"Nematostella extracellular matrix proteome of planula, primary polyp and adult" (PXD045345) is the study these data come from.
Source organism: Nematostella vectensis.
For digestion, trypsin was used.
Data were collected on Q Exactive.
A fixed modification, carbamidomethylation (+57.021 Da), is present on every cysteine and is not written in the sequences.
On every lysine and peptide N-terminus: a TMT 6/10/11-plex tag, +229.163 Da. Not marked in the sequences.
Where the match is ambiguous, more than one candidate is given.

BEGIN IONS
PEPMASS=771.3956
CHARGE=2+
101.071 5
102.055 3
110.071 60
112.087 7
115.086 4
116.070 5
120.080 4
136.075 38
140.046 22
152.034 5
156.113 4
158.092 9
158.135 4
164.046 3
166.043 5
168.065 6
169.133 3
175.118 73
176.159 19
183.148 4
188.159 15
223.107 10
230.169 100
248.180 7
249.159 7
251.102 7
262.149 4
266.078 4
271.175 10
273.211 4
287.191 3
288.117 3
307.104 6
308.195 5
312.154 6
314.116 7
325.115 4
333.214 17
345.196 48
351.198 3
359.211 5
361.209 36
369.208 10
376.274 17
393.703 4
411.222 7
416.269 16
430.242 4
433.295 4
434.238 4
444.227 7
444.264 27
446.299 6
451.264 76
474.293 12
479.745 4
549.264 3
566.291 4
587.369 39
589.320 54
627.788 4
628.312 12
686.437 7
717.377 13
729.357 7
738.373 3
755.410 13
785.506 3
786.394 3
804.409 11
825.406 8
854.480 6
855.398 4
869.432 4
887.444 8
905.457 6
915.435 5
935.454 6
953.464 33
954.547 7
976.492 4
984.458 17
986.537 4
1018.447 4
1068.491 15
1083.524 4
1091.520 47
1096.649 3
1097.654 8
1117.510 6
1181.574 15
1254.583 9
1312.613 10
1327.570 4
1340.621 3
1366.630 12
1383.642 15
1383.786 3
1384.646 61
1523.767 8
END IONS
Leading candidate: MLDQSTADYLR - 99%
Modifications: only the fixed ones
Formula: C63[13C]4H109N16[15N]O22S
Calculated monoisotopic mass: 1540.7758 Da
Share of listed intensity explained: 49%
Fragment matches: 230.169 (tag ion), 451.264 (y3), 175.118 (y1), 589.320 (b3), 1091.520 (b8), 136.075 (immonium Y), 361.209 (b1), 953.464 (y8), 333.214 (a1), 1181.574 (y10), 1068.491 (y9), 717.377 (b4), 474.293 (b2), 804.409 (b5), 271.175 (y2-NH3), 158.092 (y1-NH3), 1254.583 (b9), 887.444 (b6-H2O), 825.406 (y7), 112.087 (immonium R-NH3), 935.454 (y8-H2O), 905.457 (b6), 446.299 (a2), 101.071 (immonium Q), 976.492 (b7), 566.291 (y4), 434.238 (y3-NH3), 549.264 (y4-NH3), 738.373 (y6), 288.117 (int(TAD)), 786.394 (b5-H2O)